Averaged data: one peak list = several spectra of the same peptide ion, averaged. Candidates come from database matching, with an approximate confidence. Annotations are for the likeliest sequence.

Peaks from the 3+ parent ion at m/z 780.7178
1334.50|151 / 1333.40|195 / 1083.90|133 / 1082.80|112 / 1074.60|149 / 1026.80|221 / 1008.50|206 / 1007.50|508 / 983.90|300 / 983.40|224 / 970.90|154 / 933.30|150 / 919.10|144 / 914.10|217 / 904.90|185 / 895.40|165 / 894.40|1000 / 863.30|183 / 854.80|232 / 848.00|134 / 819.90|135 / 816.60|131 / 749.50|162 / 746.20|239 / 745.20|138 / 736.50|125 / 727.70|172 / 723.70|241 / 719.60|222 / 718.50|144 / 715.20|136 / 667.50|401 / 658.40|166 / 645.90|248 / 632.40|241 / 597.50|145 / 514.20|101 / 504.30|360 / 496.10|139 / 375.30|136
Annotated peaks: 375.30 y3 +SLR | 504.30 y4 +E | 632.40 y5 +Q | 894.40 y7 +DF | 1007.50 y8 +I | 597.50 y10 2+ +GE | 727.70 y12 2+ +M[Oxidation]N | 819.90 y14 2+ +LA | 863.30 y15 2+ +S | 914.10 y16 2+ +T | 970.90 y17 2+ +I | 514.20 b5 | 667.50 b13 2+ | 723.70 b14 2+ +I | 919.10 b17 2+ +DFQ | 983.90 b18 2+ +E | 904.90 y16-H2O 2+ | 658.40 b13-H2O 2+ | 1074.60 b20-H2O 2+ | 895.40 y7 iso1 | 1008.50 y8 iso1
Putative peptide: EVATITSLAM[Oxidation]NGEIDFQESLR
Estimated confidence: 0.99
PTMs: oxidation on M10
Chemical formula: C99H162N26O37S
Calculated monoisotopic mass: 2339.1315 Da
Share of listed intensity explained: 62%
Source protein: Probable phosphoserine phosphatase (SPBC3H7.07c, O74382)
Order not fixed by the main ion series: E1-T4, L8-A9, M10-N11, G12-E13, D15-F16, S19-R21

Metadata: The sample derives from Schizosaccharomyces pombe. The fragments were produced by CID. Fragments were measured at unit resolution, so match them within 0.5 m/z.